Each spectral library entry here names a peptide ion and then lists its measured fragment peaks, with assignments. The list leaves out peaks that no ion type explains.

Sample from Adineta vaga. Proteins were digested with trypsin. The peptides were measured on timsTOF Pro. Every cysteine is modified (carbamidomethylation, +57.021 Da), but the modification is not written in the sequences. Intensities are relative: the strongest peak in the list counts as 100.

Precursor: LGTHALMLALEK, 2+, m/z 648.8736
258.144	3	y2-H2O
276.155	4	y2
367.175	2	GTHA internal
381.224	5	a4
389.240	4	y3
409.220	4	b4
452.261	4	a5
460.279	5	y4
480.258	9	b5
573.363	4	y5
592.335	17	y11(2+)
696.387	3	a7
704.402	9	y6
724.383	12	b7
809.469	2	a8
817.485	14	y7
837.465	12	b8
880.510	3	a9
888.523	18	y8
890.494	2	b9-H2O
908.503	20	b9
1021.587	6	b10
1025.586	23	y9
1108.619	3	y10-H2O
1126.632	9	y10
1150.632	3	b11
1183.655	12	y11
1296.738	100	precursor
Estimated confidence: firm